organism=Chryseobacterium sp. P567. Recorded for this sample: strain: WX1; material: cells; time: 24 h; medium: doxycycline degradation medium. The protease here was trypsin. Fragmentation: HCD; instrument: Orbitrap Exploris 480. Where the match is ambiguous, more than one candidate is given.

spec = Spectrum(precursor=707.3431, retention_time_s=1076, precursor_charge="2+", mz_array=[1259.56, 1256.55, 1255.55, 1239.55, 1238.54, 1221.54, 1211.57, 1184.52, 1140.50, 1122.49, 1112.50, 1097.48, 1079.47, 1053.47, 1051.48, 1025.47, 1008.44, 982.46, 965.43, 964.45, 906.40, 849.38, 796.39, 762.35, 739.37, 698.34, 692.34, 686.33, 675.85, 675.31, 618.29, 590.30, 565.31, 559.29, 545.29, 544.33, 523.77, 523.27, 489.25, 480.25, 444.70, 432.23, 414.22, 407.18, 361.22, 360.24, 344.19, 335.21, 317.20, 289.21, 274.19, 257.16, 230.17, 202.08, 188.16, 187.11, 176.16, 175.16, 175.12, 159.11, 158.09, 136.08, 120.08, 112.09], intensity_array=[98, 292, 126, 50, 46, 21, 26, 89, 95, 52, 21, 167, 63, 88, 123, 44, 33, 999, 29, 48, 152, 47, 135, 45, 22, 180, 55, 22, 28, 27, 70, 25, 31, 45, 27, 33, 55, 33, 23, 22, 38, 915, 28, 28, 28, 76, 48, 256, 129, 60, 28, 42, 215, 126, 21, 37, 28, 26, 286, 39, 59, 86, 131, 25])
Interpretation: (+229.16)-SN(+0.98)GEGSSGFSVR, probability 0.99
Modifications: a TMT 6/10/11-plex tag on the N-terminus and deamidation on N2
Precursor mass error: -1.3 ppm
Share of listed intensity explained: 70%
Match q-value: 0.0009
Measured neutral mass: 1412.672 Da
Order not fixed by the main ion series: none
Annotated peaks: R-NH3 immonium = 112.09, F immonium = 120.08, y1-NH3 = 158.09, internal-SV-CO = 159.11, y1 = 175.12, internal-SV = 187.11, tag ion = 230.17, y2-NH3 = 257.16, y2 = 274.19, a1 = 289.21, b1 = 317.20, y3-NH3 = 344.19, y3 = 361.22, b2-H2O = 414.22, b2 = 432.23, b3 = 489.25, y5 = 565.31, a4 = 590.30, b4 = 618.29, b5 = 675.31, precursor-H2O^2 = 698.34, y7 = 739.37, b6 = 762.35, y8 = 796.39, b7 = 849.38, b8 = 906.40, y10-H2O = 964.45, y10-NH3 = 965.43, y10 = 982.46, a9 = 1025.47, b9 = 1053.47, y11-H2O = 1079.47, y11 = 1097.48, a10 = 1112.50, b10-H2O = 1122.49, b10 = 1140.50